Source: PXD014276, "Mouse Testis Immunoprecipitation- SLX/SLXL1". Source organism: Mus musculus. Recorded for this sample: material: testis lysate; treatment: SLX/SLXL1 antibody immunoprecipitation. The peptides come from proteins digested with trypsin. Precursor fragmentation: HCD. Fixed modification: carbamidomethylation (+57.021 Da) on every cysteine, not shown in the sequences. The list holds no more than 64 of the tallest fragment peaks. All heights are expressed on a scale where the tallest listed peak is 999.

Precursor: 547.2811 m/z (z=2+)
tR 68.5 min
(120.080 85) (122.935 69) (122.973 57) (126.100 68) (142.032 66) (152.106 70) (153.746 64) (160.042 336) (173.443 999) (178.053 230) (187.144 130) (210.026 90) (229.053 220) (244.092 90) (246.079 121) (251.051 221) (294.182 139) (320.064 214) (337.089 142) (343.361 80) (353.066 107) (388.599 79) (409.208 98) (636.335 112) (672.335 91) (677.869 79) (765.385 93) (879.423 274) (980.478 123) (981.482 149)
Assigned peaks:
879.42 y7
981.48 y8 isotope
294.18 y2
187.14 a2
980.48 y8
636.34 y5
409.21 y3
765.39 y6
120.08 immonium F
ID: LTNENLDFK
Confidence: very strong, 99%
Mods: none
Calculated mass: 1092.5451 Da
Error: +2.3 ppm
Explained intensity: 26%
Bond coverage: 6 of 8
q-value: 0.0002
From protein: Unconventional myosin-Vb (Myo5b, P21271)
Protein positions: 1372-1380
Organism: Mus musculus
Precursor neutral mass: 1092.548 Da